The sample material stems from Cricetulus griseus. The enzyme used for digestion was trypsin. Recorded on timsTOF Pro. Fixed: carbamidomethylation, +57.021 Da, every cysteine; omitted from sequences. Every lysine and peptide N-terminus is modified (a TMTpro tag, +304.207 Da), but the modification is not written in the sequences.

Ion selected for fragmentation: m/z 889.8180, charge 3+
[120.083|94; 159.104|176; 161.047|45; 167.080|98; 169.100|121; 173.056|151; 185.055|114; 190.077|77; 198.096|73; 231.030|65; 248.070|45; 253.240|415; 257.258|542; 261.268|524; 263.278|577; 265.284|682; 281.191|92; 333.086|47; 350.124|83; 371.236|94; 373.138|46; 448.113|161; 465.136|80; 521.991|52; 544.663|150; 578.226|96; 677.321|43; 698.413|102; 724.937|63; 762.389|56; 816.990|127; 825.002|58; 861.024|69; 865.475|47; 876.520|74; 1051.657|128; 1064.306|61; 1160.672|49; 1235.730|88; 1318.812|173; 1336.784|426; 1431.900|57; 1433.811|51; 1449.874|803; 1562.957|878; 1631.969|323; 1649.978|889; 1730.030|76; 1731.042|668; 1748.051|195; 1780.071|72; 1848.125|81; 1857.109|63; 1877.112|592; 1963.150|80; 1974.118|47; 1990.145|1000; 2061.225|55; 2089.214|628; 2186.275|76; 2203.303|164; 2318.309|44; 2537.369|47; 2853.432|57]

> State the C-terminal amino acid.
N, asparagine.

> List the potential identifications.
KGAWPSTLLSVQNVIDCGN
Estimated probability: 0.99
Lower-ranked matches: none

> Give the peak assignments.
| m/z | ion |
|---|---|
| 1649.978 | b10+ |
| 1562.957 | b9+ |
| 1449.874 | b8+ |
| 1731.042 | b11-H2O+ |
| 1877.112 | b12+ |
| 1336.784 | b7+ |
| 1631.969 | b10-H2O+ |
| 2203.303 | b15+ |
| 448.113 | y4-NH3+ |
| 173.056 | y2-NH3+ |
| 1051.657 | b4+ |
| 816.990 | b10-NH3++ |
| 578.226 | y5+ |
| 1235.730 | b6+ |
| 465.136 | y4+ |
| 2186.275 | b15-NH3+ |
| 1974.118 | b13-NH3+ |
| 333.086 | y3-NH3+ |
| 2318.309 | b16+ |

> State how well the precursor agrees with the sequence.
m/z (calc) = 889.8188; error = -1.0 ppm.

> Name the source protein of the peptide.
Cathepsin Z (ctsz, Q9EPP7), residues 112 to 130.

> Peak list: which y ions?
y4 and y5.

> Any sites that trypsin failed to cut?
1 skipped, after K1.